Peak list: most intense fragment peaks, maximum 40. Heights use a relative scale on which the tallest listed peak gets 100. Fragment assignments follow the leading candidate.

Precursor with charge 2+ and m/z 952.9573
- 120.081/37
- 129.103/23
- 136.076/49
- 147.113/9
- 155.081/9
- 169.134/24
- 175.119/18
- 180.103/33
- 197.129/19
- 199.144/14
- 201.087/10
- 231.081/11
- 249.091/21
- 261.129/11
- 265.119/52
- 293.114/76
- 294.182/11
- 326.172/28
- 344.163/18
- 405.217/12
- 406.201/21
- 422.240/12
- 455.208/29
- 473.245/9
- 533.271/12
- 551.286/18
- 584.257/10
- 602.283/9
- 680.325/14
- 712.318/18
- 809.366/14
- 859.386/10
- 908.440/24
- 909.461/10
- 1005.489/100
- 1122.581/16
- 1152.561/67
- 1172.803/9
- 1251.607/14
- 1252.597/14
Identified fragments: Imm-F at 120.081, y1-H2O+ at 129.103, Imm-Y at 136.076, y1+ at 147.113, internal-PV-CO at 169.134, internal-PV at 197.129, internal-M[+15.9949]T-H2O at 231.081, internal-M[+15.9949]T at 249.091, internal-LM[+15.9949] at 261.129, a2+ at 265.119, b2+ at 293.114, y2+ at 294.182, internal-PVE at 326.172, y3-NH3+ at 405.217, b3+ at 406.201, y3+ at 422.240, y4-H2O+ at 533.271, y4+ at 551.286, internal-PVEEE at 584.257, y5+ at 680.325, internal-PVEEEQ at 712.318, y6+ at 809.366, y7+ at 908.440, y8+ at 1005.489, y9+ at 1152.561
Sequence: YELM[+15.9949]TVFPVEEEQFK
ID confidence: 99%
Formula: C88H129N17O28S
Calculated mass: 1903.8914 Da
Error: +4.6 ppm
Explained intensity: 76%
Backbone bonds with an ion: 11 of 14
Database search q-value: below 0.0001
Protein: Small ribosomal subunit protein bS6 (rpsF, A0A0B7GR23)
Residues: 4-18
Observed mass: 1903.900 Da

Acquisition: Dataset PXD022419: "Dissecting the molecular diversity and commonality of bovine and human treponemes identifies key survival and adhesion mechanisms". The sample: material: cell pellet. Digestion of the proteins employed trypsin. Instrument for these spectra: Q Exactive.